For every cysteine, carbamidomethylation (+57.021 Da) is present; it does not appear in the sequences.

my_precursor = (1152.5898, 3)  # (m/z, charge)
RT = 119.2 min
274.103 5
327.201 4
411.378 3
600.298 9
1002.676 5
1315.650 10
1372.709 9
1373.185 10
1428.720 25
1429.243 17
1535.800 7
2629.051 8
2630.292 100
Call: SGEINVIIPSAVFDGREVQPDQMININGSLDK, 0.25; or SGELNVIIPSAVFDGREVQPDQMININGSLDK, 0.25; or SGEINVIIPAAVFDGREVQPDQM(ox)ININGSLDK, 0.05
Ion assignments (top candidate):
b3	274.103
internal INV	327.201
b6	600.298
y24++	1315.650
y26++	1428.720
y24	2630.292

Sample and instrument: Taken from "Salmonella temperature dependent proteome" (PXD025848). Source species: Salmonella enterica subsp. enterica serovar Typhimurium str. 14028S. Experimental condition: strain: 14028s (NCTC 12023); genotype: wild type; material: whole cell lysate; treatment: growth temperature 20 °C; medium: LB medium. Proteins were subjected to digestion with trypsin. Acquisition was done on Q Exactive.